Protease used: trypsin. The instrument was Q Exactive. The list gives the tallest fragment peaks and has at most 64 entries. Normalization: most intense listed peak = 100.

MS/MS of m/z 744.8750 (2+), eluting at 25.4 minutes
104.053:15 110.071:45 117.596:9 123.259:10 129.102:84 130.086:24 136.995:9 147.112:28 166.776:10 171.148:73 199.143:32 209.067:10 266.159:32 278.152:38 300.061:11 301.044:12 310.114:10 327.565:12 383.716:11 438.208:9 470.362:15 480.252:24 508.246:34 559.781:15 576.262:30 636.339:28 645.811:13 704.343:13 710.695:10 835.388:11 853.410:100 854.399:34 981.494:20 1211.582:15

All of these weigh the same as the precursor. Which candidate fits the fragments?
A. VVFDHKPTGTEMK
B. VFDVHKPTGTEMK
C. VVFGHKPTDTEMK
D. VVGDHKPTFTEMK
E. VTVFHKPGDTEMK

Option: D; peptide: VVGDHKPTFTEMK.

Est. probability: 99%
Peak assignments: imm M (104.05) | imm H (110.07) | y1-18 (129.10) | y1-17 (130.09) | y1 (147.11) | a2 (171.15) | b2 (199.14) | HK internal (266.16) | y2 (278.15) | GDH internal (310.11) | GDHK internal (438.21) | a5 (480.25) | b5 (508.25) | y9^2 (559.78) | PTFTE internal (576.26) | b6 (636.34) | y11^2 (645.81) | y7-18 (835.39) | y7 (853.41) | y8 (981.49) | b11 (1211.58)